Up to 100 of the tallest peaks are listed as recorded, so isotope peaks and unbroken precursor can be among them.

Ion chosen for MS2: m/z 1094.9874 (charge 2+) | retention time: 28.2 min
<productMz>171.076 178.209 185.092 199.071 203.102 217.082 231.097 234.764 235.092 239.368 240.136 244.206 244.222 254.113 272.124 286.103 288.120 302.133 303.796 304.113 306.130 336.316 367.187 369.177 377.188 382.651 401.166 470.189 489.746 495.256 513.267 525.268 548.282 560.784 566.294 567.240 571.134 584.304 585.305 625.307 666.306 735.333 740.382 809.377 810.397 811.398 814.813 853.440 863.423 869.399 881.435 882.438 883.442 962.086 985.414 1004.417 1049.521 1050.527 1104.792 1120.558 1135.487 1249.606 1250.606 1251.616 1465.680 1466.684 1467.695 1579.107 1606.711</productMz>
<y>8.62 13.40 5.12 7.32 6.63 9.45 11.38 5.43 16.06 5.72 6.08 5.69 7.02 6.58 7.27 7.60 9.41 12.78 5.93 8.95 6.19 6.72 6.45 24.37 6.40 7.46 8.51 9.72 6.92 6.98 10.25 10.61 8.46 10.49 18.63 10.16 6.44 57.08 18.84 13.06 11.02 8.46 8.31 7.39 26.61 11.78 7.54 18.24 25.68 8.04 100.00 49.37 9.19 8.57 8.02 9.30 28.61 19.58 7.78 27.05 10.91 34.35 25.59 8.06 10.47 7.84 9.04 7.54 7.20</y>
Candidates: {"(+26)-KAEGTAPEAPAAESESTTEASE": 0.35}
Peak identities:
  881.435 b9
  584.304 b6
  882.438 b9 M+1
  1249.606 b13
  1049.521 b11
  1120.558 b12
  810.397 b8
  863.423 b9-H2O
  1250.606 b13 M+1
  369.177 internal APEA
  1050.527 b11 M+1
  585.305 b6 M+1
  566.294 b6-H2O
  853.440 a9
  235.092 y2
  625.307 b13 2+
  302.133 internal TEA
  811.398 b8 M+1
  231.097 internal TE
  525.268 b11 2+
  560.784 b12 2+
  1465.680 b15
  513.267 b5
  217.082 y2-H2O
  288.120 y3-H2O
  883.442 b9 M+2
  1467.695 b15 M+2
  304.113 internal SES
  1251.616 b13 M+2
  869.399 b18-NH3 2+
  1466.684 b15 M+1
  286.103 internal SES-H2O
  272.124 internal AAE
  495.256 b5-H2O
  203.102 internal TT
  254.113 internal AAE-H2O
  306.130 y3
  240.136 internal APA
  185.092 internal TT-H2O

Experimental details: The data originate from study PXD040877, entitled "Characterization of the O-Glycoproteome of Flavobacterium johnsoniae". The sample material stems from Flavobacterium johnsoniae UW101. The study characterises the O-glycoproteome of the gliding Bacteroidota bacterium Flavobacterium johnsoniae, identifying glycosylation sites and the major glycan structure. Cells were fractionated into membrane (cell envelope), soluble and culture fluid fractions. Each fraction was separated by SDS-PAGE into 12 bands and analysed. Recorded for this sample: strain: UW101; extract: SDS-PAGE gel bands, trypsin digest. The enzyme used for digestion was trypsin. The mass spectrometer was Orbitrap Fusion Lumos.